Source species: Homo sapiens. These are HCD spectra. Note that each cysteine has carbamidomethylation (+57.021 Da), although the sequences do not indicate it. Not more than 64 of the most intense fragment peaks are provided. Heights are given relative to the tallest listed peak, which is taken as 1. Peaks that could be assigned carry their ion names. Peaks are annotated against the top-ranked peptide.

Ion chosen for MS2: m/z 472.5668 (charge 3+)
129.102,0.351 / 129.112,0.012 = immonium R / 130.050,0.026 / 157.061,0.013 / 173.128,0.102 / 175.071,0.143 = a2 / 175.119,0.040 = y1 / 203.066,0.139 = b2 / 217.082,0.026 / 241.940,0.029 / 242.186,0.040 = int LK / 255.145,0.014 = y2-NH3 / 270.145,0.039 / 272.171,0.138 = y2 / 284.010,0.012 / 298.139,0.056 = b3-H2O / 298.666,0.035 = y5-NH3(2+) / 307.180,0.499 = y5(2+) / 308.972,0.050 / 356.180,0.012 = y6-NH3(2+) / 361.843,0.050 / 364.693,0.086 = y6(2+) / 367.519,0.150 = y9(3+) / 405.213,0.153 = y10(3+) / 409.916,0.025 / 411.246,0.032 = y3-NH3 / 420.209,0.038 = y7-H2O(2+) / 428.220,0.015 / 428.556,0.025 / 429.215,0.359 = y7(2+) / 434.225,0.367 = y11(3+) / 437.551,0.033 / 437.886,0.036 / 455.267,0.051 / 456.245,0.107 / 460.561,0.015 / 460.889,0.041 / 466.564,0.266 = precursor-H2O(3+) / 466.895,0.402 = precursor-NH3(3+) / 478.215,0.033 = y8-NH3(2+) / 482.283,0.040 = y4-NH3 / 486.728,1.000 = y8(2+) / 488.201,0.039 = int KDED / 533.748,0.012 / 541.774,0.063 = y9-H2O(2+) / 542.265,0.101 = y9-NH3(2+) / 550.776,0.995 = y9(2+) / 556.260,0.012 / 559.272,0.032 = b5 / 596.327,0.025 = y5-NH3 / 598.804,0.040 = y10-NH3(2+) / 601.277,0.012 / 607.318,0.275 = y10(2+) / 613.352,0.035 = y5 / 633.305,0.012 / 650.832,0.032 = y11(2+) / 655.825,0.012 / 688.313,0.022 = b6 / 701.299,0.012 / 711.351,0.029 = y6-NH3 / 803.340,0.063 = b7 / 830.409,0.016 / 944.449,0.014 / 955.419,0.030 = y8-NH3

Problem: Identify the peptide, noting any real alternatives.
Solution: DSLKDEDNARPR
Match probability: 99%
Alternative assignments: n/a